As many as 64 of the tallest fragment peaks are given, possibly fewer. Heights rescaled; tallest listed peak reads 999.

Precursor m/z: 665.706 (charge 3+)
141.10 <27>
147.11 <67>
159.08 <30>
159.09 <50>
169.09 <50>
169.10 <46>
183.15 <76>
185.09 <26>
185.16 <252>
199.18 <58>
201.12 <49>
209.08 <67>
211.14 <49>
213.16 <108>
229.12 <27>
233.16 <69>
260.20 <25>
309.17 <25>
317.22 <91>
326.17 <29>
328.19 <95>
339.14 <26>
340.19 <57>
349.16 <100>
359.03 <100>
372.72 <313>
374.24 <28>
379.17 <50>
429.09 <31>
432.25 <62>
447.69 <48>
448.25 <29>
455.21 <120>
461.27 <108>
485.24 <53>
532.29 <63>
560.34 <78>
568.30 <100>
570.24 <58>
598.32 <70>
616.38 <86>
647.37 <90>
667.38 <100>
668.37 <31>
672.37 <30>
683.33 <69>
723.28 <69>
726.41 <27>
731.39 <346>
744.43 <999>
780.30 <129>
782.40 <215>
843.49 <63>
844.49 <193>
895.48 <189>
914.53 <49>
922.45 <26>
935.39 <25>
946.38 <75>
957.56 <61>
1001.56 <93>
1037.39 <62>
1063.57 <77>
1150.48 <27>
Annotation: y1 147.11, SA internal 159.08, PI-CO internal 183.15, PS internal 185.09, a2 185.16, ID-CO internal 201.12, PI internal 211.14, b2 213.16, ID internal 229.12, y2 260.20, IDP internal 326.17, b3 328.19, PIE internal 340.19, y7^2+ 372.72, y3 374.24, DPIE internal 455.21, y4 461.27, PSVSN internal 485.24, y5 560.34, PIEDI internal 568.30, PSVSNI internal 598.32, y6 647.37, y7-H2O 726.41, y7 744.43, b7 782.40, y8 843.49, b8 895.48, y9 914.53, y10 1001.56, b10-H2O 1063.57
Potential peptides: {"VIDPIEDIVSAVPSVSNIK": 0.99}
Molecular formula: C89H151N21O30
Share of listed intensity explained: 60%
Bond coverage: 14 of 18
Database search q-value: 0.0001
Taxon: Giardia intestinalis
Neutral mass: 1994.096 Da

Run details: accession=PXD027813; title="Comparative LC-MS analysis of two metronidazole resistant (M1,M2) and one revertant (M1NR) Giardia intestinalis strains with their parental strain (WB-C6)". The material is from Giardia lamblia ATCC 50803. Enzyme used for proteolysis: trypsin. Fragmentation was carried out by HCD, with Q Exactive Plus as the instrument.